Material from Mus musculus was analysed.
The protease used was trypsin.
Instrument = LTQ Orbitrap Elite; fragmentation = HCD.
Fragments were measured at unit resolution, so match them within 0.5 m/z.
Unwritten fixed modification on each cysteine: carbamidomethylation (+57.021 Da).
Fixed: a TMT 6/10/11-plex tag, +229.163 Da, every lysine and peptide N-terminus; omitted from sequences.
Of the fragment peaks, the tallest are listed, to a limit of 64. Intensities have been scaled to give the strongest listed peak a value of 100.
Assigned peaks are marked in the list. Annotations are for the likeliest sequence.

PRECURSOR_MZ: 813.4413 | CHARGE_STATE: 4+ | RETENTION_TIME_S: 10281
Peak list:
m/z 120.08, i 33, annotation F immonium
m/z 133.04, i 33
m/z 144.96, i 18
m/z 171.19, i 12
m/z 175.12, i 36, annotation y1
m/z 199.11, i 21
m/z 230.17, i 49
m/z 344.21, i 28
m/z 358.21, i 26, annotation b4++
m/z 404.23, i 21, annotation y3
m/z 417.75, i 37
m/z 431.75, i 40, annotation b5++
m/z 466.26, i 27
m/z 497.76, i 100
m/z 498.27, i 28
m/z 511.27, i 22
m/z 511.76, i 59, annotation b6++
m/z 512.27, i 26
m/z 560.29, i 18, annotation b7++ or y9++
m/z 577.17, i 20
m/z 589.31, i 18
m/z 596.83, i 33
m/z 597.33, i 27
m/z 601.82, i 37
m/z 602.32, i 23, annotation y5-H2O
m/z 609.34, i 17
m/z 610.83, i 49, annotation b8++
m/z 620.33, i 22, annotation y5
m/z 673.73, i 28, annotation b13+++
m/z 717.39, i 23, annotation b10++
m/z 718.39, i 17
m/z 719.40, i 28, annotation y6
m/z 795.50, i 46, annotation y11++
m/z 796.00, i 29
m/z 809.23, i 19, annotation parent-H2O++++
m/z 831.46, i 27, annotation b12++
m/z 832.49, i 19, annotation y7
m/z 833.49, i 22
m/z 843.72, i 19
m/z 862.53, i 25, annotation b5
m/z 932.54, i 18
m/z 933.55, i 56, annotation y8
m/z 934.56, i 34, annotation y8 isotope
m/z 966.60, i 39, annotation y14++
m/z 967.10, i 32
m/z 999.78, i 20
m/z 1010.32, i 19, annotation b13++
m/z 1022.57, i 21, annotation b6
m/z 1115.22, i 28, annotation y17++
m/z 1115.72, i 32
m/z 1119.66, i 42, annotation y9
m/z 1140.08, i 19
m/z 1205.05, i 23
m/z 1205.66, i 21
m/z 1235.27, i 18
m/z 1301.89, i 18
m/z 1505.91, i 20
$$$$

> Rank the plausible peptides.
1) RNQSFCPTVNLDKLWTLVSEQTR, very strong, 99%

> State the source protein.
Large ribosomal subunit protein uL15 (Rpl27a, P14115), residues 65 to 87.